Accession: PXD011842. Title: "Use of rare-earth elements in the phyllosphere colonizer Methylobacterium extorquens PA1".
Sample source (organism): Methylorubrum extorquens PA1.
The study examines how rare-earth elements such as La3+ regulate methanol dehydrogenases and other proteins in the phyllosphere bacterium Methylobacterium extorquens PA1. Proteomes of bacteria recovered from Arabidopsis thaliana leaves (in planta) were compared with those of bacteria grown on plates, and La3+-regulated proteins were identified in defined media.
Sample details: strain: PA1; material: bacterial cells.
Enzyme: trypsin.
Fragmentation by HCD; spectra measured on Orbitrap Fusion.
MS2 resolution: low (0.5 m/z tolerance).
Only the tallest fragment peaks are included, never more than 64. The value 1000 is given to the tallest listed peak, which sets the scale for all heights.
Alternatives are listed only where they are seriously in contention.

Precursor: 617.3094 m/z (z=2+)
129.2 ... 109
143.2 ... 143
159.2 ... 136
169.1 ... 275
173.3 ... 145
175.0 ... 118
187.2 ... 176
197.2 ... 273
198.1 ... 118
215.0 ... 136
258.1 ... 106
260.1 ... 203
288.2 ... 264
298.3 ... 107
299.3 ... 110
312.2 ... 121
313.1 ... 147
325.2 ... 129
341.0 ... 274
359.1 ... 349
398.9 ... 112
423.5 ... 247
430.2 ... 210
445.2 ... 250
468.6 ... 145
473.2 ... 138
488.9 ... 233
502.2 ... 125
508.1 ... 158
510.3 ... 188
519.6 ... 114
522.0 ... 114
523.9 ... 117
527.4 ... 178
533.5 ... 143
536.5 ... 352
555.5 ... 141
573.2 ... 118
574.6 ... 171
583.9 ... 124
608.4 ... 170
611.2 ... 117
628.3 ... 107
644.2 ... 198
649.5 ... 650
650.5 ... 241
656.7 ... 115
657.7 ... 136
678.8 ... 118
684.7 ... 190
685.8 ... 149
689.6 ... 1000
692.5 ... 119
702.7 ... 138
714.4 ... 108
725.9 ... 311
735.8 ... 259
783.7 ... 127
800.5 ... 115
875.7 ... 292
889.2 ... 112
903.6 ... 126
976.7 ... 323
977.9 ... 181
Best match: SGLTWDEANLK
Confidence: fairly high
Theoretical neutral mass: 1232.6037 Da | Precursor mass error: +0.4 ppm | Cleavages seen: 4 of 10 | Organism: Methylorubrum extorquens | Order not fixed by the main ion series: S1-L3, E7-K11
Peak assignments:
m/z 159.2: immonium W
m/z 258.1: b(3)
m/z 359.1: b(4)
m/z 488.9: y(8)++
m/z 527.4: b(5)-H2O
m/z 536.5: y(9)-H2O++
m/z 574.6: y(5)
m/z 608.4: precursor-H2O++
m/z 689.6: y(6)
m/z 875.7: y(7)
m/z 976.7: y(8)